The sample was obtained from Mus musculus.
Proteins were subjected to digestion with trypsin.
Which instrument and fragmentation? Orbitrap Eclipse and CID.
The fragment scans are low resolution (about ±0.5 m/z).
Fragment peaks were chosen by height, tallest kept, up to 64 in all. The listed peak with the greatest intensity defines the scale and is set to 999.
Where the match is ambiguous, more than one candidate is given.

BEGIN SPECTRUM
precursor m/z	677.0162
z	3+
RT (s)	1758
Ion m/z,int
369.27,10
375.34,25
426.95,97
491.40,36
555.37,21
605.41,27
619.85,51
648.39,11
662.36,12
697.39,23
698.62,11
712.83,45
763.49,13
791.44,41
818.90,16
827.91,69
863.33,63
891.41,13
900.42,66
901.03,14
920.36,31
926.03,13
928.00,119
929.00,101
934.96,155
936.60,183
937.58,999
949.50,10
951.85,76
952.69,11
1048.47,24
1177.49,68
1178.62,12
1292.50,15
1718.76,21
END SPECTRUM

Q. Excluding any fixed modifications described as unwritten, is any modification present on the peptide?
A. Yes. To report: a TMTpro tag on the N-terminus and a TMTpro tag on K1.

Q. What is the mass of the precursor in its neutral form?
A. The value is 2028.027 Da, the product of (m/z − 1.00728) and 3.

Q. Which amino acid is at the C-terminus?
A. Residue: arginine (R).

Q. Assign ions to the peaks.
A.
m/z 375.34: y3 +AER
m/z 605.41: y5 +TE
m/z 791.44: y7 +GE
m/z 920.36: y8 +E
m/z 1048.47: y9 +Q
m/z 1177.49: y10 +E
m/z 1292.50: y11 +D
m/z 426.95: b2++ +[+304.2071]-K[+304.2071]D
m/z 491.40: b3++ +E
m/z 555.37: b4++ +Q
m/z 619.85: b5++ +E
m/z 712.83: b7++ +GE
m/z 827.91: b9++ +TE
m/z 863.33: b10++ +A
m/z 928.00: b11++ +E
m/z 1178.62: y10 isotope

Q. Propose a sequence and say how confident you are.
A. [+304.2071]-K[+304.2071]DEQEGETEAER, very high

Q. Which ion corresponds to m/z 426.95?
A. For m/z 426.95, the assignment is b2++: the first 2 residues (KD), charge 2+.

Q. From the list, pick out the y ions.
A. y3, y5, y7, y8, y9, y10 and y11.

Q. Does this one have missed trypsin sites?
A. The chain stayed uncut after K1, which makes 1.